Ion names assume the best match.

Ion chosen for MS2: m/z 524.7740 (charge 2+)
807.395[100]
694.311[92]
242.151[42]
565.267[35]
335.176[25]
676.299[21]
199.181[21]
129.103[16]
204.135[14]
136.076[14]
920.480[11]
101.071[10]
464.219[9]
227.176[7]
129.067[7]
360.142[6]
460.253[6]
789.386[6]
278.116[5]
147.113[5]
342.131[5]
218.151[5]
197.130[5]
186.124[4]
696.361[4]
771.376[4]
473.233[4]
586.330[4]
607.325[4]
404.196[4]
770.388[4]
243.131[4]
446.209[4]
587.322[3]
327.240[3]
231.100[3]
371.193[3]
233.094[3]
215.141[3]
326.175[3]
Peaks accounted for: {"y1 +K": 147.113, "y2 +G": 204.135, "y3 +M": 335.176, "y4 +E": 464.219, "y5 +T": 565.267, "y6 +E": 694.311, "y7 +I": 807.395, "y7++": 404.196, "y8 +I": 920.480, "b2 +GA": 129.067, "b3 +I": 242.151, "y1-H2O": 129.103, "y2-H2O": 186.124, "y4-H2O": 446.209, "y6-H2O": 676.299, "y7-H2O": 789.386, "b7-H2O": 696.361, "a2": 101.071, "int. II-CO": 199.181, "int. II": 227.176, "int. ET": 231.100, "int. ETE-H2O": 342.131, "int. ETE": 360.142}
What it could be:
#1 GAIIETEMGK: almost certain
Molecular formula: C44H77N11O16S
Monoisotopic mass: 1047.5270 Da
Precursor mass error: +6.1 ppm
Explained intensity: 85%
Cleavages seen: 8 of 9
Protein match: Small ribosomal subunit protein eS8 (rps8e, P61300)
Protein positions: 99-108
Organism: Methanococcus maripaludis
Measured neutral mass: 1047.533 Da

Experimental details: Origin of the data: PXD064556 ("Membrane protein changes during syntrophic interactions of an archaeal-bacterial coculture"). The study covers Nitratidesulfovibrio vulgaris str. Hildenborough and Methanococcus maripaludis S2. Recorded for this sample: material: whole cells; medium: CCMA medium, anaerobic, 37 °C; time: stationary phase. Protease: trypsin. Instrument: Orbitrap Exploris 480; fragmentation: HCD.